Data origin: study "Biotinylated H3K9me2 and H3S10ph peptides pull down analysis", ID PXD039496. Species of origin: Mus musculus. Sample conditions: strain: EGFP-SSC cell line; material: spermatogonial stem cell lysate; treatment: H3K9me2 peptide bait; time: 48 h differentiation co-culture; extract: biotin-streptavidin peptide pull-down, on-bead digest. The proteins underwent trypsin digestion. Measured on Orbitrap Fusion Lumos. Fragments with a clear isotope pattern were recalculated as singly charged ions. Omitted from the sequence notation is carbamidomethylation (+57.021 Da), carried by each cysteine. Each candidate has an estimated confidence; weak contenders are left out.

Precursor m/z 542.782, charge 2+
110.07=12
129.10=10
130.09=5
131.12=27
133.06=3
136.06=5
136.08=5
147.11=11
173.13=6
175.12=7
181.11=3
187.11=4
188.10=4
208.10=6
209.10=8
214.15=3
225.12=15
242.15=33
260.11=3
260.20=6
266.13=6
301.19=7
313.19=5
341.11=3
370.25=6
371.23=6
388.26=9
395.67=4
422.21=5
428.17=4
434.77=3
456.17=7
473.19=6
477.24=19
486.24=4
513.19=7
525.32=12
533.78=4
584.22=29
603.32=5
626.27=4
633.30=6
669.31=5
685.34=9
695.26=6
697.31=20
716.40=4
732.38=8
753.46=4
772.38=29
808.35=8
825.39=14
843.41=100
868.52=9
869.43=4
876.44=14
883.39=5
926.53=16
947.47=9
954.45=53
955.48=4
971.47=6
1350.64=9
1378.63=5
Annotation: 110.07 imm(H) | 129.10 y1-H2O | 130.09 y1-NH3 | 147.11 y1 | 214.15 a2 | 225.12 b2-NH3 | 242.15 b2 | 260.20 y2 | 266.13 int HQ | 313.19 b3 | 370.25 y3-H2O | 371.23 y3-NH3 | 388.26 y3 | 422.21 y7++ | 456.17 int ASCH | 477.24 y8-H2O++ | 486.24 y8++ | 513.19 int SCHQ | 525.32 y4 | 533.78 precursor-H2O++ | 669.31 a6 | 685.34 y5 | 697.31 b6 | 772.38 y6 | 808.35 b7-NH3 | 843.41 y7 | 954.45 y8-NH3 | 971.47 y8
First choice: LQASCHQLK (0.99)
Molecular formula: C45H77N15O14S
Calculated mass: 1083.5495 Da
Matched intensity: 61%
Precursor neutral mass: 1083.549 Da
Order not shown by the fragments: none